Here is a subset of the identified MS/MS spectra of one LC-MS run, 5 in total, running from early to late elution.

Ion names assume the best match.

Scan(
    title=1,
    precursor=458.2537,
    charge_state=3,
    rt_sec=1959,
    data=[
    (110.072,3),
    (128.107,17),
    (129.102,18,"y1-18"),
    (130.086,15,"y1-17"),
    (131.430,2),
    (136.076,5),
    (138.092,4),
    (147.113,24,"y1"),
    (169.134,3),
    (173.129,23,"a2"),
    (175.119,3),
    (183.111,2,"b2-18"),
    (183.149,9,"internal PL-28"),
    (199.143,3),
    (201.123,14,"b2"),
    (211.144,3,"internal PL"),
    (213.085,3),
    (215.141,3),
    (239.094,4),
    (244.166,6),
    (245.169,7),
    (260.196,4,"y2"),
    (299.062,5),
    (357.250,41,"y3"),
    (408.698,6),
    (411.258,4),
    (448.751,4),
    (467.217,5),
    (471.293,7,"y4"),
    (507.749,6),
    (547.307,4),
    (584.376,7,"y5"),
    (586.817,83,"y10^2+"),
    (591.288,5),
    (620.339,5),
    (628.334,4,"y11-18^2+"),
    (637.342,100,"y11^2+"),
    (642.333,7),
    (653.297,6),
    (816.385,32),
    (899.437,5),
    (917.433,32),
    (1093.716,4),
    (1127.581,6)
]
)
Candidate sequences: {"VTSSRQ[+0.9840]ELNPLK": "99%"}
Theoretical neutral mass: 1371.7358 Da
Share of listed intensity explained: 64%
Protein match: Extracellular glycoprotein lacritin (LACRT, Q9GZZ8)
Position in protein: 74-85
Order not fixed by the main ion series: S3-E7

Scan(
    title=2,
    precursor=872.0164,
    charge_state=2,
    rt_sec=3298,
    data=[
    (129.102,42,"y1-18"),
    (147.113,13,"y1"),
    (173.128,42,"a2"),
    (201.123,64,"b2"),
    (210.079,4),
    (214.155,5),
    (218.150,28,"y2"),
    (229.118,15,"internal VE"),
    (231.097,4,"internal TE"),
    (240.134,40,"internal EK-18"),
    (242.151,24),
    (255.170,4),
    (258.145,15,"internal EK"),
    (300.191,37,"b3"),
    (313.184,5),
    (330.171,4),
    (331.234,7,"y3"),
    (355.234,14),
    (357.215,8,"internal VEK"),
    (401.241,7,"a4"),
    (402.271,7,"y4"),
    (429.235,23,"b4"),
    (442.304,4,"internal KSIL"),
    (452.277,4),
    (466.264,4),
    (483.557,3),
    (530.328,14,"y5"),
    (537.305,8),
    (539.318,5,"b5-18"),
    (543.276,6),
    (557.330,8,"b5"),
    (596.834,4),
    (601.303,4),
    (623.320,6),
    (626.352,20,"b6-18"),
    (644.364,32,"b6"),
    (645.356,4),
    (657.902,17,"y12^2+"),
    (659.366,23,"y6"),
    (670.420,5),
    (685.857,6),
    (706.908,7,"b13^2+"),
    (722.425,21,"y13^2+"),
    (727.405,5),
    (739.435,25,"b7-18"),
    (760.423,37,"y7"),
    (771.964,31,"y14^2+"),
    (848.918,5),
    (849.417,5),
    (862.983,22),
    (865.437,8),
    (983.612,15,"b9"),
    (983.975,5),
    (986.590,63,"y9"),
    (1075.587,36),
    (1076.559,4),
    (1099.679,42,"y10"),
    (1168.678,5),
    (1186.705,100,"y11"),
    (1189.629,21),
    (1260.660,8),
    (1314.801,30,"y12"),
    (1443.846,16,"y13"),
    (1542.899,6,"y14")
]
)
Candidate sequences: {"SIVEKSILLTEQALAK": "99%"}
Theoretical neutral mass: 1742.0190 Da
Share of listed intensity explained: 78%
Protein match: Extracellular glycoprotein lacritin (LACRT, Q9GZZ8)
Position in protein: 86-101
Order not fixed by the main ion series: S1-I2

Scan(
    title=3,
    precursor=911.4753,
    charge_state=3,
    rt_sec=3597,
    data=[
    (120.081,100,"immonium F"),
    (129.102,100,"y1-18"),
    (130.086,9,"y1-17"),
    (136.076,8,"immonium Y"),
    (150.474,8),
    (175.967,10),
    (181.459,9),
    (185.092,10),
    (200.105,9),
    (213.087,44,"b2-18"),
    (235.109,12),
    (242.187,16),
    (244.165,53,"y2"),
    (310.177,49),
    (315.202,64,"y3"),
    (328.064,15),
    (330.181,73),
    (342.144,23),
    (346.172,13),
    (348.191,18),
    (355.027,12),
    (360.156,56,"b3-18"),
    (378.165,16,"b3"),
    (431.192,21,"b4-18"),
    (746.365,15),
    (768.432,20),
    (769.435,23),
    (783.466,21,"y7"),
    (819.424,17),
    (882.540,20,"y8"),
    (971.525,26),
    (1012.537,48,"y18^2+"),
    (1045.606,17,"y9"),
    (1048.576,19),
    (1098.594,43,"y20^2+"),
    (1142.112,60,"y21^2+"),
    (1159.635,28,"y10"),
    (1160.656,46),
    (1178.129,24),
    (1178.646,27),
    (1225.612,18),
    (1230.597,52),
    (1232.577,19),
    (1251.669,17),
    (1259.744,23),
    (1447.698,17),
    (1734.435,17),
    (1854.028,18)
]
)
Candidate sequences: {"ETFASTASQLHSNVVNYVQQIVAPK selected as M+1": "90%"}
Theoretical neutral mass: 2730.3977 Da
Share of listed intensity explained: 51%
Protein match: Aminopeptidase B (RNPEP, Q9H4A4)
Position in protein: 624-648
Order not fixed by the main ion series: E1-F3, T6-A7, S8-V15, Q19-V22, P24-K25

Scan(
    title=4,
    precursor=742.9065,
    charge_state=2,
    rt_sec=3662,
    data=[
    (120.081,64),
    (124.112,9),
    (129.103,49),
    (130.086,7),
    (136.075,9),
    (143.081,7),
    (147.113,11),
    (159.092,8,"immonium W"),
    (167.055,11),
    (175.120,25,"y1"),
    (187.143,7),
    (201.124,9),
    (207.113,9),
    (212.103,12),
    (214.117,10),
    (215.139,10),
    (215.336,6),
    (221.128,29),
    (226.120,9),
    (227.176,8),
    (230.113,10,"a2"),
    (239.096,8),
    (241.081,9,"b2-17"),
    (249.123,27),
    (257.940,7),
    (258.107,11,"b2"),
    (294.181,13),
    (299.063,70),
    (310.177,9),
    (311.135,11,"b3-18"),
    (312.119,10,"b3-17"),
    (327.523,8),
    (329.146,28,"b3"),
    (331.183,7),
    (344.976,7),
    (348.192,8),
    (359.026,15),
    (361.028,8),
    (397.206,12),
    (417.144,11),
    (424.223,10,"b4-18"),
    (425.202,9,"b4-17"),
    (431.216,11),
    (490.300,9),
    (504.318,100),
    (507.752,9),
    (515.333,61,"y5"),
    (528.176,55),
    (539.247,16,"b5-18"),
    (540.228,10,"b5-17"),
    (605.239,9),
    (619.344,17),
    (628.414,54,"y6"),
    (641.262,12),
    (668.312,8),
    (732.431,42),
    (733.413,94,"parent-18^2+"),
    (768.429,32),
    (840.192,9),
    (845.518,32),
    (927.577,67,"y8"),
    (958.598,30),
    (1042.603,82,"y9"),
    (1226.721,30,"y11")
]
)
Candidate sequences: {"QEAIDWLLGLAVR selected as M+1": "90%"}
Theoretical neutral mass: 1482.8195 Da
Share of listed intensity explained: 39%
Protein match: RNA transcription, translation and transport factor protein (RTRAF, Q9Y224)
Position in protein: 77-89
Order not fixed by the main ion series: Q1-E2, W6-L7, G9-V12

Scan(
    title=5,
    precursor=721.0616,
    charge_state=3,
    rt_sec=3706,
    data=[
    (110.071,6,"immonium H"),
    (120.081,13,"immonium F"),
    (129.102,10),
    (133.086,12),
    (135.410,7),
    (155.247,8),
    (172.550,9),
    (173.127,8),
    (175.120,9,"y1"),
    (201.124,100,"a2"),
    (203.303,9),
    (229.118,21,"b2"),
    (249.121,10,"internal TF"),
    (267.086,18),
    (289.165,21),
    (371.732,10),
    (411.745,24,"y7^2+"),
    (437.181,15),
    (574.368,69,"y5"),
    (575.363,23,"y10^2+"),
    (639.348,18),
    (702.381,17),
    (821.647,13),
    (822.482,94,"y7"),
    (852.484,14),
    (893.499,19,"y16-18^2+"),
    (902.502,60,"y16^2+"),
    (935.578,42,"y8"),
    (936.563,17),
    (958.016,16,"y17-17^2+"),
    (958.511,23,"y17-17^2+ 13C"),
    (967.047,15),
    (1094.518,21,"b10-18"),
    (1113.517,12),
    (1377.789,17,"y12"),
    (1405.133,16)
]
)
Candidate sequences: {"DLQTSTHVETLLTFSALKR selected as M+1": "90%"}
Theoretical neutral mass: 2159.1586 Da
Share of listed intensity explained: 70%
Protein match: Disintegrin and metalloproteinase domain-containing protein 17 (ADAM17, P78536)
Position in protein: 59-77
Order not fixed by the main ion series: D1-L2, T4-H7, V8-E9, T10-L11, T13-F14, S15-K18

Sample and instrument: The sample was obtained from Homo sapiens. Digestion of the proteins employed trypsin. Note that fragmentation was by HCD.